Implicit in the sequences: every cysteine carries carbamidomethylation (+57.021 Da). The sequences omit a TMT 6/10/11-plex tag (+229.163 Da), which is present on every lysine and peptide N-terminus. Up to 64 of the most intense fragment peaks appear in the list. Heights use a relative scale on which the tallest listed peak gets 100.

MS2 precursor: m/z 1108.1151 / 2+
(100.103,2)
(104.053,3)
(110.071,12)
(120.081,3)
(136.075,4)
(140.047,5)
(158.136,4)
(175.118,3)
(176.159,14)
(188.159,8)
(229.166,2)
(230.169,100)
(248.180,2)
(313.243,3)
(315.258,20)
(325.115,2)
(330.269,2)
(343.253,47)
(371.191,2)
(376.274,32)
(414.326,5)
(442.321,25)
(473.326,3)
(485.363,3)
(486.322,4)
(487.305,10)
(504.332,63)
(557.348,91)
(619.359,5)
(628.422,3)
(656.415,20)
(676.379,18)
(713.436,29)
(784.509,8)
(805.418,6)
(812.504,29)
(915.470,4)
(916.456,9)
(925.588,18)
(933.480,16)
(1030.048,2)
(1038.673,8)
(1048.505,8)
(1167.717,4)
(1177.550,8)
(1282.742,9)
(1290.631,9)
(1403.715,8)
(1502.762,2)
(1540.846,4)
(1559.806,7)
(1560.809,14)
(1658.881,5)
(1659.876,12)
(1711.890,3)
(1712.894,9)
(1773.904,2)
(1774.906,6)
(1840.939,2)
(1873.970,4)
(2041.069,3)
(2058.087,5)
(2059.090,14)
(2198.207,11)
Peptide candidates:
1) LVDVGVLLEDQEGDQK (prob. 0.99)
Intensity explained: 80%
Bond coverage: 15 of 15
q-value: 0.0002
From protein: Cysteine--tRNA ligase, cytoplasmic (NEMVEDRAFT_v1g159064, A7RID2)
Location: 607-622
Taxon: Nematostella vectensis
Order not shown by the fragments: none
Annotated peaks: [(230.169, "cleaved tag"), (315.258, "a1"), (343.253, "b1"), (371.191, "int VDVG"), (376.274, "y1"), (414.326, "a2"), (442.321, "b2"), (486.322, "y2-H2O"), (487.305, "y2-NH3"), (504.332, "y2"), (557.348, "b3"), (619.359, "y3"), (628.422, "a4"), (656.415, "b4"), (676.379, "y4"), (713.436, "b5"), (784.509, "a6"), (805.418, "y5"), (812.504, "b6"), (915.470, "y6-H2O"), (916.456, "y6-NH3"), (925.588, "b7"), (933.480, "y6"), (1038.673, "b8"), (1048.505, "y7"), (1167.717, "b9"), (1177.550, "y8"), (1282.742, "b10"), (1290.631, "y9"), (1403.715, "y10"), (1559.806, "y12"), (1658.881, "y13"), (1711.890, "b14"), (1773.904, "y14")]

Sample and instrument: Species: Nematostella vectensis. The sample was digested using trypsin. Instrument | Q Exactive.